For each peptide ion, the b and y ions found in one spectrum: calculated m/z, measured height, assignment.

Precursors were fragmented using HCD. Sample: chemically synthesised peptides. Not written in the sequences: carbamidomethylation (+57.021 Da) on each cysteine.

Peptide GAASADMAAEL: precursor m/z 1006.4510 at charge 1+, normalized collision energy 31
200.103   43 [b3], 287.135   58 [b4], 358.172   36 [b5]
473.199   75 [b6], 604.240   83 [b7], 675.277   100 [b8]
746.314   36 [b9], 875.356   18 [b10]

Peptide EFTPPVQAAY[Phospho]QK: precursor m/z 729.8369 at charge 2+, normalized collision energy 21
275.171   1 [y2], 277.118   3 [b2], 378.166   6 [b3]
518.201   3 [y3], 541.258   100 [y9^2], 589.238   2 [y4]
591.781   16 [y10^2], 660.275   3 [y5], 788.334   2 [y6]
984.455   4 [y8], 1081.508   17 [y9], 1182.555   2 [y10]

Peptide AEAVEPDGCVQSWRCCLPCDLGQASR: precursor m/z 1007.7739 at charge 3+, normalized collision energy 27
175.119   5 [y1], 201.087   20 [b2], 272.124   32 [b3]
371.193   15 [b4], 500.235   5 [b5], 502.235   4 [y9^2]
631.352   24 [y6], 746.379   3 [y7], 796.858   4 [y13^2]
933.414   4 [y15^2], 997.443   3 [y16^2], 1003.463   19 [y9]
1046.977   4 [y17^2], 1155.503   15 [y19^2], 1156.494   18 [b11]
1213.017   5 [y20^2], 1261.543   100 [y21^2], 1326.065   33 [y22^2]
1411.117   4 [y24^2]

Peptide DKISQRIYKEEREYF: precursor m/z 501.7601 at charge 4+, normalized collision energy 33
166.086   92 [y1], 244.129   31 [b2], 329.150   8 [y2]
357.213   15 [b3], 364.706   4 [b6^2], 421.248   7 [b7^2]
444.245   2 [b4], 464.249   7 [b11^3], 500.740   4 [y7^2]
502.780   47 [b8^2], 516.283   4 [b12^3], 549.942   57 [y12^3]
559.297   17 [b13^3], 566.827   3 [b9^2], 572.304   8 [b5]
587.637   100 [y13^3], 613.651   16 [b14^3], 630.335   6 [y14^3]
631.349   4 [b10^2], 638.814   1 [y9^2], 743.336   14 [y5]
780.894   8 [y11^2], 824.410   42 [y12^2], 838.442   2 [b13^2]
872.378   14 [y6], 880.952   2 [y13^2], 1000.473   3 [y7]

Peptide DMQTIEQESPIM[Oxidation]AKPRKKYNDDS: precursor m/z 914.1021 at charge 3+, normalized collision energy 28
247.075   11 [b2], 375.133   23 [b3], 476.181   31 [b4]
589.265   6 [b5], 718.308   6 [b6], 839.933   14 [y14^2]
883.449   40 [y15^2], 947.970   31 [y16^2], 1011.999   26 [y17^2]
1076.521   100 [y18^2], 1122.554   6 [y9], 1133.063   34 [y19^2]
1183.586   34 [y20^2]

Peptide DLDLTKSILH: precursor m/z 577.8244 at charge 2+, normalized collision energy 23
156.077   100 [y1], 229.118   18 [b2], 269.161   15 [y2]
344.145   39 [b3], 382.245   3 [y3], 406.255   12 [y7^2]
457.229   10 [b4], 463.769   49 [y8^2], 469.277   12 [y4]
520.311   34 [y9^2], 558.277   12 [b5], 597.372   15 [y5]
686.372   1 [b6], 698.420   26 [y6], 773.404   2 [b7]
811.504   9 [y7], 886.488   6 [b8], 926.531   16 [y8]
999.572   32 [b9]

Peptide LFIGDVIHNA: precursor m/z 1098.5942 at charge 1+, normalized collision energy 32
204.098   12 [y2], 261.160   40 [b2], 341.157   100 [y3]
374.244   13 [b3], 454.241   21 [y4], 546.292   27 [b5]
645.361   29 [b6], 725.358   8 [y7], 758.445   10 [b7]
838.442   6 [y8], 895.504   19 [b8], 1009.547   11 [b9]

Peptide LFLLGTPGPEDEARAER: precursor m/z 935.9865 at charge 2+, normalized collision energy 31
175.119   69 [y1], 261.160   96 [b2], 374.244   59 [b3]
375.199   15 [y3], 544.349   6 [b5], 602.337   25 [y5]
613.792   100 [y11^2], 645.397   13 [b6], 664.315   16 [y12^2]
692.826   16 [y13^2], 731.379   69 [y6], 749.368   18 [y14^2]
805.910   23 [y15^2], 846.406   18 [y7], 879.444   9 [y16^2]
1129.523   8 [y10], 1140.594   5 [b11], 1226.576   55 [y11]
1384.645   16 [y13], 1497.729   12 [y14], 1696.854   17 [b16]

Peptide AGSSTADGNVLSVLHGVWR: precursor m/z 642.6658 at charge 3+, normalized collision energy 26
129.066   8 [b2], 175.119   4 [y1], 216.098   13 [b3]
303.130   4 [b4], 327.677   3 [y5^2], 361.198   4 [y2]
384.219   5 [y6^2], 404.178   4 [b5], 433.753   1 [y7^2]
475.215   3 [b6], 477.269   5 [y8^2], 517.288   16 [y4]
533.811   10 [y9^2], 583.346   5 [y10^2], 640.367   5 [y11^2]
654.347   19 [y5], 668.878   31 [y12^2], 726.391   84 [y13^2]
761.910   100 [y14^2], 767.431   15 [y6], 812.434   64 [y15^2]
855.950   27 [y16^2], 860.374   1 [b10], 866.500   8 [y7]
899.466   8 [y17^2], 927.977   5 [y18^2], 953.532   23 [y8]
1066.616   17 [y9], 1165.684   2 [y10]

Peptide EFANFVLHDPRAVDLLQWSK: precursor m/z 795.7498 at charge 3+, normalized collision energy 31
147.113   4 [y1], 234.145   8 [y2], 277.118   5 [b2]
348.155   2 [b3], 420.224   7 [y3], 462.198   1 [b4]
548.283   2 [y4], 609.267   3 [b5], 656.872   100 [y11^2]
708.335   2 [b6], 774.451   4 [y6], 782.915   4 [y13^2]
806.399   1 [b14^2], 821.419   1 [b7], 839.457   6 [y14^2]
862.941   1 [b15^2], 888.991   7 [y15^2], 889.478   7 [y7]
919.483   1 [b16^2], 958.478   1 [b8], 962.526   4 [y16^2]
983.513   2 [b17^2], 1019.547   4 [y17^2], 1055.066   4 [y18^2]
1073.505   18 [b9], 1312.737   5 [y11]